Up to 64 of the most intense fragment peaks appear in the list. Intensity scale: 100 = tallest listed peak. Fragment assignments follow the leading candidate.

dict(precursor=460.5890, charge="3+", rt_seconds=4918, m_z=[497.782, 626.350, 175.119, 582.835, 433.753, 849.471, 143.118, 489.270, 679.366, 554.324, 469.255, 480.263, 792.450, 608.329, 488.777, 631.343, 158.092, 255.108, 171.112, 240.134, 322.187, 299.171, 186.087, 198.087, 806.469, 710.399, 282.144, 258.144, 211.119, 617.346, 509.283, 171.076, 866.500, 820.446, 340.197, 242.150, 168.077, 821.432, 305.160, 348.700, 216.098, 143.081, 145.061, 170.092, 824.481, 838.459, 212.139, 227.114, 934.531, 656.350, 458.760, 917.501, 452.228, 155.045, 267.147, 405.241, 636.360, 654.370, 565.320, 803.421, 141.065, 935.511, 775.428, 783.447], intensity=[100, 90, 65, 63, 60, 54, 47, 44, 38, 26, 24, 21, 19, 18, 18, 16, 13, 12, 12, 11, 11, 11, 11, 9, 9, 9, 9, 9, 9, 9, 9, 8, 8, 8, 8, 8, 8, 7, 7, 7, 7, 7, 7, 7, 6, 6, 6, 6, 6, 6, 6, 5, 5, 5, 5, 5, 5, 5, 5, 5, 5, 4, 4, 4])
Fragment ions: [(175.119, "y1"), (322.187, "y2"), (469.255, "y3"), (348.700, "y5(2+)"), (405.241, "y6(2+)"), (866.500, "y7"), (433.753, "y7(2+)"), (497.782, "y8(2+)"), (554.324, "y9(2+)"), (582.835, "y10(2+)"), (626.350, "y11(2+)"), (216.098, "b3"), (158.092, "y1-17"), (305.160, "y2-17"), (452.228, "y3-17"), (608.329, "y4-17"), (679.366, "y5-17"), (792.450, "y6-17"), (849.471, "y7-17"), (489.270, "y8-17(2+)"), (617.346, "y11-18(2+)"), (198.087, "b3-18"), (255.108, "b4-18"), (143.118, "internal-GI-28"), (145.061, "internal-SG"), (171.112, "internal-GI"), (186.087, "internal-QG"), (240.134, "internal-SGI-18"), (242.150, "internal-IQ"), (258.144, "internal-SGI"), (299.171, "internal-GIQ")]
Best match: GASGIQGLARFFR
Est. probability: 0.99
Formula: C62H98N20O16 | Monoisotopic mass: 1378.7470 Da | Mass error: -1.3 ppm | Bonds covered: 10 of 12 | Measured neutral mass: 1378.745 Da

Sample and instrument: The biological source of the sample is Equus caballus. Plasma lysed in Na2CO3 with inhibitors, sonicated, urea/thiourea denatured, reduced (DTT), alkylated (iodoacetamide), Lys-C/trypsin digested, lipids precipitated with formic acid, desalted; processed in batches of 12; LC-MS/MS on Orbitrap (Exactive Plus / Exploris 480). The protease here was trypsin. Fragmentation was done with HCD.